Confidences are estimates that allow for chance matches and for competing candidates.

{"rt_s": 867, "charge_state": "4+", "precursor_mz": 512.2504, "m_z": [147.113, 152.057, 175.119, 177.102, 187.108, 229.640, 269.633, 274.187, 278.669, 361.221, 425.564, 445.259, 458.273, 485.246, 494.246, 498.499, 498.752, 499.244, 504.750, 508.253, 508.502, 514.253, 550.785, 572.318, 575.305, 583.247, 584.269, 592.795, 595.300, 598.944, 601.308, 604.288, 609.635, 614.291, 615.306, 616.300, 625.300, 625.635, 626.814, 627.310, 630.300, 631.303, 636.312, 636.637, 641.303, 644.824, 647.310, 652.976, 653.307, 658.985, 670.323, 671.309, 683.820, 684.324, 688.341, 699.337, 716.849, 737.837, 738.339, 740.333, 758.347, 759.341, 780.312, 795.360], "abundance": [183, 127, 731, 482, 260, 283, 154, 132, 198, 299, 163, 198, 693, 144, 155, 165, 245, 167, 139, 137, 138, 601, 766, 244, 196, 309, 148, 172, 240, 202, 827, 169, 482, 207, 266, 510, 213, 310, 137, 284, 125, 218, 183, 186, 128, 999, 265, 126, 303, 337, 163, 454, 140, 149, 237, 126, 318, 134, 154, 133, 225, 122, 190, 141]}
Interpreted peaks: 175.119 = y1 +R, 274.187 = y2 +V, 361.221 = y3 +S, 458.273 = y4 +P, 229.640 = y4 2+, 572.318 = y5 +N, 550.785 = y9 2+, 601.308 = y10 2+ +T, 644.824 = y11 2+ +S, 688.341 = y12 2+ +S, 716.849 = y13 2+ +G, 616.300 = y16 3+ +REE, 658.985 = y17 3+ +Q, 485.246 = b4, 614.291 = b5 +E, 671.309 = b6 +G, 758.347 = b7 +S, 737.837 = b13 2+, 592.795 = y10-NH3 2+, 636.312 = y11-NH3 2+, 653.307 = b6-H2O, 740.333 = b7-H2O, 187.108 = internal SV, 738.339 = b13 2+ isotope
Candidate: AQREEGSSTGRWENPSVR (confident)
Formula: C83H132N30O31
Calculated mass: 2044.9675 Da
Precursor error: +2.4 ppm
Explained intensity: 51%
Bond coverage: 13 of 17
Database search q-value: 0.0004
Protein's organism: Caulobacter vibrioides
Neutral mass: 2044.972 Da
Residues the ladder does not order: R3-E4, G10-E13

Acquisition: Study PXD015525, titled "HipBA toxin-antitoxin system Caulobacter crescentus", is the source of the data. This one is from Caulobacter vibrioides NA1000. Conditions of this sample: strain: NA1000; material: cells; genotype: wild type; time: exponential phase; medium: PYE; extract: SCX fraction, IMAC phosphopeptide enrichment. The digestion used trypsin. Recorded with HCD fragmentation (instrument: Q Exactive).